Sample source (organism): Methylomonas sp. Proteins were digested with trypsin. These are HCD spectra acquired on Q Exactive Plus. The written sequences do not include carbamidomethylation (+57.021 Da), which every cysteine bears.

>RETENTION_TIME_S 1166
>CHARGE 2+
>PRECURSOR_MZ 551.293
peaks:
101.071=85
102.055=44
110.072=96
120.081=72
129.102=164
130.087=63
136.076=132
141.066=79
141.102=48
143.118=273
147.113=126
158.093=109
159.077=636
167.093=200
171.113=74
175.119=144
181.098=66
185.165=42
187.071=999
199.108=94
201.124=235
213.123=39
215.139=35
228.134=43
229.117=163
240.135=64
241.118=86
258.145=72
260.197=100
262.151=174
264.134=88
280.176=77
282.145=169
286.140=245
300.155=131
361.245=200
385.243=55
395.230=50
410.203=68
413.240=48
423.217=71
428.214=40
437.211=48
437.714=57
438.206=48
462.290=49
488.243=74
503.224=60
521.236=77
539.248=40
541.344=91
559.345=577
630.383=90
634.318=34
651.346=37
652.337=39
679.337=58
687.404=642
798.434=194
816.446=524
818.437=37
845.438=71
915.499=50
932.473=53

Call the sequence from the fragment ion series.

Precursor m/z 551.293, charge 2+, neutral mass 1100.571 Da.

In the y series, reading runs from the C-terminus and begins at water plus a proton (19.018):
y1 147.113: +128.095 = K
y2 260.197: +113.084 = L/I
y3 361.245: +101.048 = T
y4 462.290: +101.045 = T
y5 559.345: +97.055 = P
y6 630.383: +71.038 = A
y7 687.404: +57.021 = G
y8 816.446: +129.042 = E
The last y ion falls 285.13 short of MH+, which corresponds to perhaps E + R, or V + W (order unknown)

The b ions, taken from the N-terminus, build up from a proton (1.007):
b? 187.071: +186.064 = perhaps W, or A + D, or E + G (order unknown)
b? 286.140: +99.069 = V

These singly charged ions give only part of the sequence: [186.064]VEGAPTTLK. L stands for leucine or isoleucine, which have the same mass.

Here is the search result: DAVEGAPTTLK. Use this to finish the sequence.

- DA: calculated 186.064, observed 186.064
Calculated mass 1100.571 Da; observed 1100.571 Da.

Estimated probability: 99%
Assignments:
  147.113 y1 +K
  260.197 y2 +L
  361.245 y3 +T
  462.290 y4 +T
  559.345 y5 +P
  280.176 y5^2
  630.383 y6 +A
  687.404 y7 +G
  816.446 y8 +E
  187.071 b2 +DA
  286.140 b3 +V
  129.102 y1-H2O
  130.087 y1-NH3
  798.434 y8-H2O
  159.077 a2
  258.145 a3
  143.118 int(AV-CO)
  171.113 int(AV)
  181.098 int(PT-H2O)
  199.108 int(PT)
  201.124 int(VE-CO)
  215.139 int(TL)
  229.117 int(VE)
  282.145 int(AVE-H2O)
  300.155 int(AVE)
  413.240 int(PTTL)
  102.055 immonium E